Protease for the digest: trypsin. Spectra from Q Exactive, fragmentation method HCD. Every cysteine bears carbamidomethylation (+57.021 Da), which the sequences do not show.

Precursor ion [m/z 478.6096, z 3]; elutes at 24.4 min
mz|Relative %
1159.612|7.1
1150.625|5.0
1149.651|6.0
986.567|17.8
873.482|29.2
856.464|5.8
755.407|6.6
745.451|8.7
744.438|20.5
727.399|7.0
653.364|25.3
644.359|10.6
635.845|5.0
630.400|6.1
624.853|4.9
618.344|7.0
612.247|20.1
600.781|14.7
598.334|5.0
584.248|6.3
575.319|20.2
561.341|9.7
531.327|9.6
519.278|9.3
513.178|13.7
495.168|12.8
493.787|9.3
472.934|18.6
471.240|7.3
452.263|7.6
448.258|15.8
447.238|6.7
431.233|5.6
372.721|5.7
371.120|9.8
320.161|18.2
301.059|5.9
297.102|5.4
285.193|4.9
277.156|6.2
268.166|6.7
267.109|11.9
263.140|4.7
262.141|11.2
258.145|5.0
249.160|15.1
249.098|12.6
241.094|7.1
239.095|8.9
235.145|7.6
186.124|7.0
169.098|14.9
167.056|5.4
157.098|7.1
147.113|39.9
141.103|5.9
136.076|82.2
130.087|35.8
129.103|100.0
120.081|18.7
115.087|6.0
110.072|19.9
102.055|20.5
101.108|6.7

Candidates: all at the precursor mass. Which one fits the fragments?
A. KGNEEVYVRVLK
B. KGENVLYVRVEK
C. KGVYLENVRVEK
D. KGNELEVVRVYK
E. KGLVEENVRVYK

Candidate C. b and y ions with a match: 5 for A, 7 for B, 16 for C, 5 for D and 5 for E.

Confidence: 99%
Matched peaks:
- y1, 147.113
- y4, 531.327
- y5, 630.400
- y6, 744.438
- y6²⁺, 372.721
- y7, 873.482
- y8, 986.567
- y8²⁺, 493.787
- y9²⁺, 575.319
- y10²⁺, 624.853
- y11²⁺, 653.364
- b2, 186.124
- b3, 285.193
- b4, 448.258
- b5, 561.341
- b11²⁺, 644.359
- y1-H2O, 129.103
- y1-NH3, 130.087
- y2-H2O, 258.145
- b2-NH3, 169.098
- b3-NH3, 268.166
- b4-NH3, 431.233
- b11-NH3²⁺, 635.845
- a1, 101.108
- precursor-NH3³⁺, 472.934
- internal-GV, 157.098
- internal-VY-CO, 235.145
- internal-YL-CO, 249.160
- internal-VY, 263.140
- internal-YL, 277.156
- internal-GVY, 320.161
- immonium E, 102.055
- immonium Y, 136.076